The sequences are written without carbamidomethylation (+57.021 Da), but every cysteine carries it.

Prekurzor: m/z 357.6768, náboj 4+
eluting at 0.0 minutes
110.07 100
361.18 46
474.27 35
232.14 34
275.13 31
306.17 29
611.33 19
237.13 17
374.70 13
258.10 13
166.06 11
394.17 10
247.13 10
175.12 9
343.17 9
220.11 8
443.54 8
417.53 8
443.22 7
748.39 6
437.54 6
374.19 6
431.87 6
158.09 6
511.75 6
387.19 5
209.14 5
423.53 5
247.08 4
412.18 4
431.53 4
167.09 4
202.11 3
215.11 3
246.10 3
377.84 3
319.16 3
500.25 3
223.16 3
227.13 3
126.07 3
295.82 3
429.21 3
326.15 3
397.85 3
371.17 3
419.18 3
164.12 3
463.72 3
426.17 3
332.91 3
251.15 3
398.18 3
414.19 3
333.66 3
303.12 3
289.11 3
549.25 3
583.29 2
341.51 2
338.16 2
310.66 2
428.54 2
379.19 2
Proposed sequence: HHHHHHHHRR (confidence 85%)
Matched intensity: 31%
Backbone bonds with an ion: 4 of 9
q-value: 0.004
From protein: Protein BEAN1 (BEAN1, Q3B7T3)
Location: 77-86
Fragment ions:
110.07 100 immonium H
361.18 46 ?
474.27 35 ?
232.14 34 ?
275.13 31 b2
306.17 29 ?
611.33 19 ?
237.13 17 ?
374.70 13 ?
258.10 13 ?
166.06 11 ?
394.17 10 b3-18
247.13 10 a2
175.12 9 y1
343.17 9 ?
220.11 8 ?
443.54 8 ?
417.53 8 ?
443.22 7 ?
748.39 6 ?
437.54 6 ?
374.19 6 ?
431.87 6 ?
158.09 6 y1-17
511.75 6 ?
387.19 5 ?
209.14 5 ?
423.53 5 ?
247.08 4 ?
412.18 4 b3
431.53 4 ?
167.09 4 ?
202.11 3 ?
215.11 3 ?
246.10 3 ?
377.84 3 ?
319.16 3 ?
500.25 3 y7-17^2+
223.16 3 ?
227.13 3 ?
126.07 3 ?
295.82 3 ?
429.21 3 ?
326.15 3 ?
397.85 3 ?
371.17 3 ?
419.18 3 ?
164.12 3 ?
463.72 3 ?
426.17 3 ?
332.91 3 ?
251.15 3 ?
398.18 3 ?
414.19 3 ?
333.66 3 ?
303.12 3 ?
289.11 3 ?
549.25 3 b4
583.29 2 ?
341.51 2 ?
338.16 2 ?
310.66 2 ?
428.54 2 ?
379.19 2 ?

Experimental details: Sample: Homo sapiens. The proteins underwent trypsin digestion. Spectra from Q Exactive, fragmentation method HCD.